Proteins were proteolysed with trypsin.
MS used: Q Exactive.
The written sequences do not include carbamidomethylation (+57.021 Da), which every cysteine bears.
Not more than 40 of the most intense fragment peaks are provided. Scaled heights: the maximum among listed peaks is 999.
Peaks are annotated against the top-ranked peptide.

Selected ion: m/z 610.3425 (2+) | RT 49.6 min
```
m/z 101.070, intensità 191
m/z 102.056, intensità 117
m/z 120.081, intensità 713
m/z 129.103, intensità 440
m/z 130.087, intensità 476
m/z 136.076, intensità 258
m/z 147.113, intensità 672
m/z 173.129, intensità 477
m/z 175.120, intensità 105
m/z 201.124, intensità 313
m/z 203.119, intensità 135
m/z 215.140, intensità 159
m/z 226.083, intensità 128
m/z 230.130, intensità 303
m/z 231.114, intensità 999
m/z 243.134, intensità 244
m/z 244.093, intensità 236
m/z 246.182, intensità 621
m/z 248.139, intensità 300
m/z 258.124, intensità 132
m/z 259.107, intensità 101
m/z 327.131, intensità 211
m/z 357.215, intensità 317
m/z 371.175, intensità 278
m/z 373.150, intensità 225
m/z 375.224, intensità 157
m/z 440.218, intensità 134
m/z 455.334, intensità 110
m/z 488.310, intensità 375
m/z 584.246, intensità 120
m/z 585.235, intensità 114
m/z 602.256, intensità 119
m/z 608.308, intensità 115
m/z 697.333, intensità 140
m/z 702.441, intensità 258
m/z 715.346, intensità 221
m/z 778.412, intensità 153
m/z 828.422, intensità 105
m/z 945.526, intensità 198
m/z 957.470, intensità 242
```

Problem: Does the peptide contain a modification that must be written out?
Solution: No reportable modification.

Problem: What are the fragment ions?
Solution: 147.11 y1+ +K, 608.31 y5+, 778.41 y7+ +AV, 201.12 b2+ +SL, 129.10 y1-H2O+, 130.09 y1-NH3+, 173.13 a2+, 101.07 imm(Q)

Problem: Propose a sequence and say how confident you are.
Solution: SLIQAVTTMQK
Probability: 0.99
Looks chimeric with: QFNETILEVK [z=2] - 246.18 y2+, 375.22 y3+, 488.31 y4+, 702.44 y6+, 945.53 y8+